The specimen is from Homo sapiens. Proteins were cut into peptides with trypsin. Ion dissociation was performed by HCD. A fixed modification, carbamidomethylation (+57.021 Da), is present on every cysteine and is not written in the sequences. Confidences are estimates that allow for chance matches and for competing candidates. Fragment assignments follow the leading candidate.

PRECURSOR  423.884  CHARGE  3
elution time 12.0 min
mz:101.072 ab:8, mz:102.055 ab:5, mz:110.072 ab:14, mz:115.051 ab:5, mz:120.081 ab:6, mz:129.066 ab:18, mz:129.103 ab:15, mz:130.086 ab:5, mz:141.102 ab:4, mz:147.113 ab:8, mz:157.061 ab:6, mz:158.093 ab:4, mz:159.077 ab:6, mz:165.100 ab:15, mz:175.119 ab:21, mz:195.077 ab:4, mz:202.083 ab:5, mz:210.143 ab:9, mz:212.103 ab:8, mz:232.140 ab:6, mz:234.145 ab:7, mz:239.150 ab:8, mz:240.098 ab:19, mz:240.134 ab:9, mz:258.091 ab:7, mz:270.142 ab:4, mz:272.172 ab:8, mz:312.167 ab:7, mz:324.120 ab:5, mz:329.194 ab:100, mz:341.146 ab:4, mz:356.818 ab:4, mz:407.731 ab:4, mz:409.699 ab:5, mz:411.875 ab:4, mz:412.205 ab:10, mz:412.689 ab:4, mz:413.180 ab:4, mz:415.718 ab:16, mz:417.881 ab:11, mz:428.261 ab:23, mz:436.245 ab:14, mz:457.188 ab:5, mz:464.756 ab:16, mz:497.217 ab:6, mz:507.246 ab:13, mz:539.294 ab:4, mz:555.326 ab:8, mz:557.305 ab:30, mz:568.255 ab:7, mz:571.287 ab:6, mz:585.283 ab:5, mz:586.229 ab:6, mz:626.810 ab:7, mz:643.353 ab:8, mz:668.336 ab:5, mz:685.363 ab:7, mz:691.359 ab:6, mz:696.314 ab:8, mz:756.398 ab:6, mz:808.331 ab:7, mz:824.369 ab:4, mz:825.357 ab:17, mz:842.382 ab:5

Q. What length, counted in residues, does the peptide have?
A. It has 11 residues.

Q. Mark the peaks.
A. 175.119 = y1 | 232.140 = y2 | 329.194 = y3 | 165.100 = y3^2 | 428.261 = y4 | 557.305 = y5 | 685.363 = y6 | 756.398 = y7 | 507.246 = y9^2 | 585.283 = b5 | 842.382 = b7 | 158.093 = y1-NH3 | 312.167 = y3-NH3 | 539.294 = y5-H2O | 668.336 = y6-NH3 | 239.150 = b2-H2O | 240.134 = b2-NH3 | 120.081 = b2-H2O^2 | 497.217 = b4-NH3 | 568.255 = b5-NH3 | 696.314 = b6-NH3 | 824.369 = b7-H2O | 825.357 = b7-NH3 | 412.689 = b7-H2O^2 | 413.180 = b7-NH3^2 | 101.072 = a1 | 417.881 = precursor-H2O^3 | 258.091 = internal PC | 457.188 = internal PCAQ | 586.229 = internal PCAQE | 102.055 = E immonium

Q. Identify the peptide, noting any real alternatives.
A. QKPCAQEVPGR
How sure: 0.99
Alternatives: n/a